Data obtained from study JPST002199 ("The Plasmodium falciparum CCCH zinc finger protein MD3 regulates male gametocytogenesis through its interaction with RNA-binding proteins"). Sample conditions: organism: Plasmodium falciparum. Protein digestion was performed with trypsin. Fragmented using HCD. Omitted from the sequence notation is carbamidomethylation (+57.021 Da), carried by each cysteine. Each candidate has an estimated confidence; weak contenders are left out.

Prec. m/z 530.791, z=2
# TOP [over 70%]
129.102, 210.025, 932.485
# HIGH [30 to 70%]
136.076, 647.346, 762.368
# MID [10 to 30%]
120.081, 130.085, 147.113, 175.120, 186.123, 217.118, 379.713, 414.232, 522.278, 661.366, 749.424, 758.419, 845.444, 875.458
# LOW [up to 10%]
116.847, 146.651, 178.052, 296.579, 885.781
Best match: KGIDINSGTR (almost certain, 99%)
Molecular formula: C43H77N15O16
Monoisotopic mass: 1059.5673 Da
Bond coverage: 5 of 9
Peak annotations:
ion	m/z
y1	175.12
b2	186.12
b4	414.23
precursor-NH3++	522.28
y6	647.35
y7	762.37
y8	875.46
y9	932.49